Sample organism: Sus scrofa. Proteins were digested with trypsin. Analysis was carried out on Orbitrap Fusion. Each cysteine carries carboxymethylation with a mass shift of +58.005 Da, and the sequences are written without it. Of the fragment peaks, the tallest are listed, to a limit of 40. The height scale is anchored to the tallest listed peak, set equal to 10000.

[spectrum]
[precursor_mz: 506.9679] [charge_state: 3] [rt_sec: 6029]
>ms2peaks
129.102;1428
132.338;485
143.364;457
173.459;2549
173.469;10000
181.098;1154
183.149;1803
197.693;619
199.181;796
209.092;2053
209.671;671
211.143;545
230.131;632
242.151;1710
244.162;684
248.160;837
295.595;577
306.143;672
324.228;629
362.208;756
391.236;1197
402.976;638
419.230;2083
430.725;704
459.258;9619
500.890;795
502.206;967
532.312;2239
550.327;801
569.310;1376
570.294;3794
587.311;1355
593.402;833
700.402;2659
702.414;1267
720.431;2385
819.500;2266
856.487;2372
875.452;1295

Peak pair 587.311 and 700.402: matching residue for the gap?
The observed gap, 113.091, agrees with the residue mass of leucine or isoleucine (L/I), 113.084.

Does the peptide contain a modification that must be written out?
The answer is no.

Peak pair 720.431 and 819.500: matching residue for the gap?
Observed 99.069, residue mass 99.068, matched to valine (V).

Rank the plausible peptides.
#1 EPPLLLGVLQPNTK - very strong, 99%

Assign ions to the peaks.
y1-H2O at 129.102; internal PL-CO at 183.149; b2-H2O at 209.092; internal PL at 211.143; y4(2+) at 230.131; internal LQ at 242.151; y2 at 248.160; b3-H2O at 306.143; internal PLL at 324.228; y3 at 362.208; y7-H2O(2+) at 391.236; b4-H2O at 419.230; y4 at 459.258; b5-H2O at 532.312; b5 at 550.327; y5-H2O at 569.310; y5-NH3 at 570.294; y5 at 587.311; internal PLLLGV at 593.402; y6 at 700.402; b7-H2O at 702.414; b7 at 720.431; b8 at 819.500; y8 at 856.487

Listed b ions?
b5, b7 and b8.

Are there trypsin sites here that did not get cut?
Zero.

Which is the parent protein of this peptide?
Adipocyte plasma membrane-associated protein (APMAP, A0A287A6K7), residues 280 to 293 (other genes whose proteins hold it: 6).